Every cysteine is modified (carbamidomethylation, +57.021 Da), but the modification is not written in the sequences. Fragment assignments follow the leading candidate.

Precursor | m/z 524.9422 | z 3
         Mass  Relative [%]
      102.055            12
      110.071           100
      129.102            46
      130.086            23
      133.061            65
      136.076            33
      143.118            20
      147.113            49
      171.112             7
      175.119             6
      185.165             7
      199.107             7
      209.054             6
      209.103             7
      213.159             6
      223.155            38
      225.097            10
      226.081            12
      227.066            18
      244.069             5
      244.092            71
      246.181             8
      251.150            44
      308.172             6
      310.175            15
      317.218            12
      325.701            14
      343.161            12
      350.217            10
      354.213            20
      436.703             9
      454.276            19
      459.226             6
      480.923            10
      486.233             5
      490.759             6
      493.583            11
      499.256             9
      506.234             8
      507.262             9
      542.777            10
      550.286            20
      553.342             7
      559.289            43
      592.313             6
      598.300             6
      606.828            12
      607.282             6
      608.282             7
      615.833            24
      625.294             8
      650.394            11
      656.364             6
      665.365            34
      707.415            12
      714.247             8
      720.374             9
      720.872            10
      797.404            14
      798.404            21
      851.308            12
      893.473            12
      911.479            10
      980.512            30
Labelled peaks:
- y1, 147.113
- y2, 246.181
- y3, 317.218
- y4, 454.276
- y5, 553.342
- y6, 650.394
- y6++, 325.701
- y7, 707.415
- y7++, 354.213
- y9, 893.473
- y10, 980.512
- y10++, 490.759
- y11++, 559.289
- y12++, 615.833
- y13++, 665.365
- b2, 244.092
- b3, 343.161
- y1-H2O, 129.102
- y1-NH3, 130.086
- y11-H2O++, 550.286
- y12-H2O++, 606.828
- y13-H2O++, 656.364
- y14-NH3++, 720.872
- b2-H2O, 226.081
- b2-NH3, 227.066
- internal AV-CO, 143.118
- internal AV, 171.112
- internal VL-CO, 185.165
- internal HA, 209.103
- internal VL, 213.159
- internal LH-CO, 223.155
- internal HS, 225.097
- internal LH, 251.150
- internal VHA, 308.172
- internal VLH, 350.217
- imm(E), 102.055
- imm(H), 110.071
Candidate: DQVLHSGEGPVHAVK
Posterior probability: 0.99
Calculated monoisotopic mass: 1571.8056 Da
Error: -0.5 ppm
Backbone bonds with an ion: 12 of 14
Observed mass: 1571.805 Da

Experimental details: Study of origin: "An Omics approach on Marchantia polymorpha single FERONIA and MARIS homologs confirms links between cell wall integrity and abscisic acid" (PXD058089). The material is from Marchantia polymorpha. Recorded for this sample: run type: fraction series; material: thallus with rhizoids; pooled conditions: Tak-1, Tak-2, Mpfer-1, Mpmri-1; extract: strong cation exchange fractionation; fraction: SCX fraction 8. The proteins were cleaved with trypsin. These are HCD spectra acquired on Q Exactive Plus.